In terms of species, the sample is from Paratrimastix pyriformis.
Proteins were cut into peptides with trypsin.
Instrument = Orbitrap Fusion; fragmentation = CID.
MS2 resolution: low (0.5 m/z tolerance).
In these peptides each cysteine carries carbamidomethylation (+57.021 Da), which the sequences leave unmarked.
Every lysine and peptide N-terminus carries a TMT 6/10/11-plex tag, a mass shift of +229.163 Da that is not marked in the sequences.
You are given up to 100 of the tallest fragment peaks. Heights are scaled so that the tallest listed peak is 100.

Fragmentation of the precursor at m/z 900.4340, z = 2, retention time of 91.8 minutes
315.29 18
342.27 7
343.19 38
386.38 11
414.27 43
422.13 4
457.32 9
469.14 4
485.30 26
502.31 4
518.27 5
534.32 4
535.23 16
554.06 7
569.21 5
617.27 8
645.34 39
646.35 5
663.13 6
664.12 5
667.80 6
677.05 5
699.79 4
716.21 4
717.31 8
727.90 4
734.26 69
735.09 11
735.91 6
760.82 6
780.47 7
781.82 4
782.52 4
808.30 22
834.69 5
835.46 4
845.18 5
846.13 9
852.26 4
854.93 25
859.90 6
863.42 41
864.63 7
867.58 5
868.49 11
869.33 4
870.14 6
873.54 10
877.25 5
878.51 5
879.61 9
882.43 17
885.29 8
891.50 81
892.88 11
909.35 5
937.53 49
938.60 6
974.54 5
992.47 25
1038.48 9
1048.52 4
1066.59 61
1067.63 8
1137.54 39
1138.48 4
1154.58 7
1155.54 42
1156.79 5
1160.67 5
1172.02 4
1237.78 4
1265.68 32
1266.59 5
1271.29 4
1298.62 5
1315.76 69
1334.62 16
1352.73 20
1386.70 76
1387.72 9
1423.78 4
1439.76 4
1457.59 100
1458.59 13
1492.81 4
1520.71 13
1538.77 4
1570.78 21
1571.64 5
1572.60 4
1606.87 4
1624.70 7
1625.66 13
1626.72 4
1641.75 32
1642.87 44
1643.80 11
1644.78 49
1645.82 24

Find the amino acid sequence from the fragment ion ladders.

The precursor ion at m/z 900.4340 carries charge 2+, so its neutral mass is 1798.853 Da.

y ions read from the C-terminal end; the starting point is water plus a proton (19.018):
y? 535.23: +516.21 = a gap, not read here
y? 734.26: +199.03 = possibly A + Q (order not shown)
y? 863.42: +129.16 = E
y? 992.47: +129.05 = E
y? 1155.54: +163.07 = Y
y? 1315.76: +160.22 = C(+57.02)
y? 1386.70: +70.94 = A
y? 1457.59: +70.89 = A
Step from the last y ion to MH+: 342.27 = L/I with the terminal +229.16

Reading the b ions from the N-terminus, with a proton (1.007) as the start:
b1 343.19: +342.18 = L/I with the terminal +229.16
b2 414.27: +71.08 = A
b3 485.30: +71.03 = A
b4 645.34: +160.04 = C(+57.02)
b5 808.30: +162.96 = Y
b6 937.53: +129.23 = E
b7 1066.59: +129.06 = E
b8 1137.54: +70.95 = A
b9 1265.68: +128.14 = Q
b10 1352.73: +87.05 = S
b11 1538.77: +186.04 = W
b12 1625.66: +86.89 = S
From the end of the b ladder to the whole peptide (MH+, less water): 156.19 = R

So the match is LAACYEEAQSWSR, and its mass works out to 1798.851 Da. The mass differences alone cannot distinguish L from I.

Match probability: 99%
Explained peaks:
m/z 535.23: y4
m/z 734.26: y6
m/z 863.42: y7
m/z 992.47: y8
m/z 1155.54: y9
m/z 1315.76: y10
m/z 1386.70: y11
m/z 1457.59: y12
m/z 343.19: b1
m/z 414.27: b2
m/z 485.30: b3
m/z 645.34: b4
m/z 808.30: b5
m/z 937.53: b6
m/z 1066.59: b7
m/z 1137.54: b8
m/z 1265.68: b9
m/z 1352.73: b10
m/z 1538.77: b11
m/z 1625.66: b12
m/z 518.27: y4-NH3
m/z 717.31: y6-NH3
m/z 974.54: y8-H2O
m/z 1298.62: y10-NH3
m/z 1439.76: y12-H2O
m/z 1048.52: b7-H2O
m/z 1334.62: b10-H2O
m/z 1520.71: b11-H2O
m/z 315.29: a1
m/z 386.38: a2
m/z 457.32: a3
m/z 617.27: a4
m/z 780.47: a5
m/z 1038.48: a7
m/z 891.50: precursor-H2O(2+)
m/z 735.09: y6 isotope
m/z 938.60: b6 isotope
m/z 1067.63: b7 isotope
m/z 1266.59: b9 isotope
m/z 1387.72: y11 isotope
m/z 1458.59: y12 isotope
m/z 1626.72: b12 isotope